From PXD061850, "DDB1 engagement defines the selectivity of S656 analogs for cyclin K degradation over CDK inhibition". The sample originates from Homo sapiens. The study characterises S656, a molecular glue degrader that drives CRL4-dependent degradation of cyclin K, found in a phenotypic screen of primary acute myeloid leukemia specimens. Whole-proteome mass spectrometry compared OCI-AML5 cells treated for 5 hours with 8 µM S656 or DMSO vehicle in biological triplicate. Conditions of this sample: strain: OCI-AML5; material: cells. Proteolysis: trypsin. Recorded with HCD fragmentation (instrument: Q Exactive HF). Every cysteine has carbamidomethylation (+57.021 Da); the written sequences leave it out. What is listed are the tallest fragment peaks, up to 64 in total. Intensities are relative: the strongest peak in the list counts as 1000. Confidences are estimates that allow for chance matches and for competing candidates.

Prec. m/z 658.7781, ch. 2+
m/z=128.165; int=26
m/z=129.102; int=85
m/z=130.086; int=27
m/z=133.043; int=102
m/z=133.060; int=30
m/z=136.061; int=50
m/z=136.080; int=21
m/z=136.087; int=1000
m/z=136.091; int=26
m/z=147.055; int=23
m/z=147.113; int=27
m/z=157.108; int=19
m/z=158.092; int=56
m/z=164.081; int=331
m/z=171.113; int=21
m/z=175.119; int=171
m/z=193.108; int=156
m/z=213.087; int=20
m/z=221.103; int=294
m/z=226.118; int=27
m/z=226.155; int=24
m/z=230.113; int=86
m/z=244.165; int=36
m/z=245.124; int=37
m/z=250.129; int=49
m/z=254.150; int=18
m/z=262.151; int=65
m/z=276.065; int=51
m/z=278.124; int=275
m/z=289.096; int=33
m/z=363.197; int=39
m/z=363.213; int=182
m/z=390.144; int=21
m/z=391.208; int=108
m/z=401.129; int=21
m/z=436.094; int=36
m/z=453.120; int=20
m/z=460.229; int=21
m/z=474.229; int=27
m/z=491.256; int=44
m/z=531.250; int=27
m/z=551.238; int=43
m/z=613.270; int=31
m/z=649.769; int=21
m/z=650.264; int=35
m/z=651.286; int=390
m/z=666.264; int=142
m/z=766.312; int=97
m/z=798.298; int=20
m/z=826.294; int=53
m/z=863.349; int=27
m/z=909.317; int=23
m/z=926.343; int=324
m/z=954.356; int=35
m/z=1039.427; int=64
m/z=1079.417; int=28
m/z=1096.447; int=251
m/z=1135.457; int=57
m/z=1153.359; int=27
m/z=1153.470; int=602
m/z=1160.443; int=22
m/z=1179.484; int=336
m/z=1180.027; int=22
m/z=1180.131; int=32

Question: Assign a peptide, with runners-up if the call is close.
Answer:
1) (+26)-HGGICDCQTSR, 85%

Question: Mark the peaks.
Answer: 175.12 -> y1; 262.15 -> y2; 363.20 -> y3; 491.26 -> y4; 651.29 -> y5; 766.31 -> y6; 926.34 -> y7; 1039.43 -> y8; 1096.45 -> y9; 1153.47 -> y10; 164.08 -> b1; 221.10 -> b2; 278.12 -> b3; 391.21 -> b4; 551.24 -> b5; 666.26 -> b6; 826.29 -> b7; 954.36 -> b8; 157.11 -> y1-18; 158.09 -> y1-17; 245.12 -> y2-17; 474.23 -> y4-17; 909.32 -> y7-17; 1079.42 -> y9-17; 1135.46 -> y10-18; 136.09 -> a1; 193.11 -> a2; 250.13 -> a3; 363.21 -> a4; 798.30 -> a7; 649.77 -> parent-18^2; 650.26 -> parent-17^2; 171.11 -> internal GI; 230.11 -> internal QT; 276.07 -> internal CD; 289.10 -> internal CQ; 390.14 -> internal CQT; 436.09 -> internal CDC; 133.04 -> Imm-C(cam)